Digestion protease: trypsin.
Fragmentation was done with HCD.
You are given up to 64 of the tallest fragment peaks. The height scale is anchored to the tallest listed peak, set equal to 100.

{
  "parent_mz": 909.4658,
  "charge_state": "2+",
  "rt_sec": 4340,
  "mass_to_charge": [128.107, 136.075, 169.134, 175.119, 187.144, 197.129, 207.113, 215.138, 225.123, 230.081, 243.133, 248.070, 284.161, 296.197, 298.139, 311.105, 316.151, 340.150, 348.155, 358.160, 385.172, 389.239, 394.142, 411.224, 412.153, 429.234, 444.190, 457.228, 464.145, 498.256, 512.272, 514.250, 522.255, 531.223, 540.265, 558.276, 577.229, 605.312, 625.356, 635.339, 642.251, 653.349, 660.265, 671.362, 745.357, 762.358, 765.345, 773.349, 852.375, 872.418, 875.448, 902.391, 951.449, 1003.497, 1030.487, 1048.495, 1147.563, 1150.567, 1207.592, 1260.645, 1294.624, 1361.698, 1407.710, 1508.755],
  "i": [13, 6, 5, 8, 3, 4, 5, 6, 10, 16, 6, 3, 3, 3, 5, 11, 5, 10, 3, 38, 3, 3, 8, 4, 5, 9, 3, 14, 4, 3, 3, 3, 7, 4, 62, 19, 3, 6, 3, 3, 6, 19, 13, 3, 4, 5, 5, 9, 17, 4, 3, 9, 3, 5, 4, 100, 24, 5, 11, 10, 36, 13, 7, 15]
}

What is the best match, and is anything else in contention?
(ac)-LSDVTLVPVSC(cam)SELEK (almost certain)

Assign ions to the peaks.
128.107 a1, 169.134 internal-VP-28, 197.129 internal-VP, 215.138 a2, 225.123 b2-18, 243.133 b2, 248.070 internal-SC(cam), 284.161 internal-PVS, 296.197 internal-VPV, 298.139 internal-DVT-18, 316.151 internal-DVT, 340.150 b3-18, 358.160 b3, 389.239 y3, 429.234 a4, 444.190 internal-PVSC(cam), 457.228 b4, 464.145 internal-SC(cam)SE, 531.223 internal-PVSC(cam)S, 540.265 b5-18, 558.276 b5, 605.312 y5, 653.349 b6-18, 660.265 internal-PVSC(cam)SE, 671.362 b6, 765.345 y6, 852.375 y7, 951.449 y8, 1030.487 y9-18, 1048.495 y9, 1147.563 y10, 1260.645 y11, 1361.698 y12

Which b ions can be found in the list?
b2, b3, b4, b5 and b6.

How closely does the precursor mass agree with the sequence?
We calculate m/z 909.4637, so the error is +2.3 ppm.